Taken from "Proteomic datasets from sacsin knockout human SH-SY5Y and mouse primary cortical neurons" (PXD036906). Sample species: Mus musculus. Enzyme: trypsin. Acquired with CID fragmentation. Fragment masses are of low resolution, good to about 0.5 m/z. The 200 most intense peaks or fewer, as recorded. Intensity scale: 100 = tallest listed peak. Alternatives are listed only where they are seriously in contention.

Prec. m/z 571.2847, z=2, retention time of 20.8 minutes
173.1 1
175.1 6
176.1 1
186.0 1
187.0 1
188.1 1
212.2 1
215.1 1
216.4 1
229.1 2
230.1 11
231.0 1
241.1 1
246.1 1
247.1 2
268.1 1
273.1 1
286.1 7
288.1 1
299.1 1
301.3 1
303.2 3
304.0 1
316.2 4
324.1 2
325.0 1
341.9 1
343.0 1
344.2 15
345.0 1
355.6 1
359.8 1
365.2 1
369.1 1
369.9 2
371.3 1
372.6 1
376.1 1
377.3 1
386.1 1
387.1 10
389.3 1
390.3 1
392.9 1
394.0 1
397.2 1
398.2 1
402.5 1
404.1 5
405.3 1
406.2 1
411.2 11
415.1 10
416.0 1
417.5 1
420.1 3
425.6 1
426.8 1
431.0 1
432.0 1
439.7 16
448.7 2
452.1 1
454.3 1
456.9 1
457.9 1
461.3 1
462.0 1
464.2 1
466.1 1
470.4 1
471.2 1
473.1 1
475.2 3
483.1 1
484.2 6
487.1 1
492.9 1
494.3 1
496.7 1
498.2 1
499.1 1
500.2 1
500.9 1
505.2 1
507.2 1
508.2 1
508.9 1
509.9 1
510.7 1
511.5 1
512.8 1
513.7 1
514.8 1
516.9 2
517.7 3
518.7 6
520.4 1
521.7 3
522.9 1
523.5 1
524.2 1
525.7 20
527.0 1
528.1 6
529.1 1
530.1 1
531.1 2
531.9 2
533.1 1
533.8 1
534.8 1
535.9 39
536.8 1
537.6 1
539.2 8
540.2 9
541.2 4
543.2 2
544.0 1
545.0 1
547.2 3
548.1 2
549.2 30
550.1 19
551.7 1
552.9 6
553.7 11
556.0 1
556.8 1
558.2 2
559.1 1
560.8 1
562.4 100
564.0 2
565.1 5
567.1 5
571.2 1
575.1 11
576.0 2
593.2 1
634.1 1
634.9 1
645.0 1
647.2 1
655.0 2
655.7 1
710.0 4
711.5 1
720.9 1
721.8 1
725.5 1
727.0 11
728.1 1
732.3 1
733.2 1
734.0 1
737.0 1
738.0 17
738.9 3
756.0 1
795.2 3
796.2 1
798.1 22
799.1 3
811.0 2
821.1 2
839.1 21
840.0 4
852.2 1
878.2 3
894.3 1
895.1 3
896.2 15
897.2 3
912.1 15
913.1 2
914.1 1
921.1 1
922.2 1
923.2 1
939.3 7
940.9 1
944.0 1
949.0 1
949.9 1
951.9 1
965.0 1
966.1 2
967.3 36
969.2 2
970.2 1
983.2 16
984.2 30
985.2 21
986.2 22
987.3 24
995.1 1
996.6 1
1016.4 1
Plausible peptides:
#1 (tmt)-NAC(cam)YTGAR	99%
Calculated mass: 1140.5549 Da; Mass error: -0.0 ppm; Intensity explained: 39%; Cleavages seen: 7 of 7; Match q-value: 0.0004; Protein match: Plexin-B2 (Plxnb2, B2RXS4)
Peak identities: 316.2: a1, 344.2: b1, 387.1: a2, 404.1: y4, 405.3: y4 M+1, 415.1: b2, 416.0: b2 M+1, 547.2: a3, 562.4: p-H2O^2, 567.1: y5, 575.1: b3, 576.0: b3 M+1, 727.0: y6, 728.1: y6 M+1, 738.0: b4, 738.9: b4 M+1, 798.1: y7, 799.1: y7 M+1, 839.1: b5, 840.0: b5 M+1, 878.2: b6-H2O, 896.2: b6, 897.2: b6 M+1, 939.3: a7, 967.3: b7